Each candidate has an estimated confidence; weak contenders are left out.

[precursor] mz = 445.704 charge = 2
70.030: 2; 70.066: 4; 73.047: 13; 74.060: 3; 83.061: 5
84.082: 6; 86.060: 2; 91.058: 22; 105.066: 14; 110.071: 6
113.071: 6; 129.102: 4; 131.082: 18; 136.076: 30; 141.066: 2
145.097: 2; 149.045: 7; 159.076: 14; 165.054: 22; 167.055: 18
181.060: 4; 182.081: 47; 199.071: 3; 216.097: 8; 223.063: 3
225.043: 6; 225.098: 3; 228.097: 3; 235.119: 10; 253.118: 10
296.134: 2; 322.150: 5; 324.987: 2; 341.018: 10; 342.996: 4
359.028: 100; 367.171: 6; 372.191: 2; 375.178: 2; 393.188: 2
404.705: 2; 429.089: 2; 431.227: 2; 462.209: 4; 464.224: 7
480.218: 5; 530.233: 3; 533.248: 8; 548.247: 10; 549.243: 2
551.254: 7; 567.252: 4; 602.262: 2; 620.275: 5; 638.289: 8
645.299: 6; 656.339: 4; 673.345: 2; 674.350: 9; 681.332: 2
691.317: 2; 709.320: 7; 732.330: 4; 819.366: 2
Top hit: ASSPHSAAY (confidence 99%)
Mods: none | Matched intensity: 41% | Bonds covered: 8 of 8 | Organism: Homo sapiens | Order not fixed by the main ion series: none
Marked peaks:
70.030: 2 "unknown"; 70.066: 4 "P immonium"; 73.047: 13 "unknown"; 74.060: 3 "unknown"; 83.061: 5 "unknown"
84.082: 6 "unknown"; 86.060: 2 "unknown"; 91.058: 22 "unknown"; 105.066: 14 "unknown"; 110.071: 6 "H immonium"
113.071: 6 "unknown"; 129.102: 4 "unknown"; 131.082: 18 "a2"; 136.076: 30 "Y immonium"; 141.066: 2 "b2-H2O"
145.097: 2 "unknown"; 149.045: 7 "unknown"; 159.076: 14 "b2"; 165.054: 22 "unknown"; 167.055: 18 "unknown"
181.060: 4 "unknown"; 182.081: 47 "y1"; 199.071: 3 "unknown"; 216.097: 8 "unknown"; 223.063: 3 "unknown"
225.043: 6 "unknown"; 225.098: 3 "unknown"; 228.097: 3 "b3-H2O"; 235.119: 10 "unknown"; 253.118: 10 "y2"
296.134: 2 "int HSA"; 322.150: 5 "int SPH"; 324.987: 2 "unknown"; 341.018: 10 "unknown"; 342.996: 4 "unknown"
359.028: 100 "unknown"; 367.171: 6 "int HSAA"; 372.191: 2 "unknown"; 375.178: 2 "unknown"; 393.188: 2 "int PHSA"
404.705: 2 "unknown"; 429.089: 2 "unknown"; 431.227: 2 "unknown"; 462.209: 4 "b5-H2O"; 464.224: 7 "int PHSAA"
480.218: 5 "b5"; 530.233: 3 "y5-H2O"; 533.248: 8 "unknown"; 548.247: 10 "y5"; 549.243: 2 "b6-H2O"
551.254: 7 "unknown"; 567.252: 4 "b6"; 602.262: 2 "unknown"; 620.275: 5 "b7-H2O"; 638.289: 8 "b7"
645.299: 6 "y6"; 656.339: 4 "unknown"; 673.345: 2 "unknown"; 674.350: 9 "unknown"; 681.332: 2 "a8"
691.317: 2 "b8-H2O"; 709.320: 7 "b8"; 732.330: 4 "y7"; 819.366: 2 "y8"

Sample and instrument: The sample was prepared from Homo sapiens. Conditions of this sample: extract: MHC class I immunoprecipitated peptides. Keep in mind that nobody digested this sample with a protease before measuring it. Acquired on orbitrap.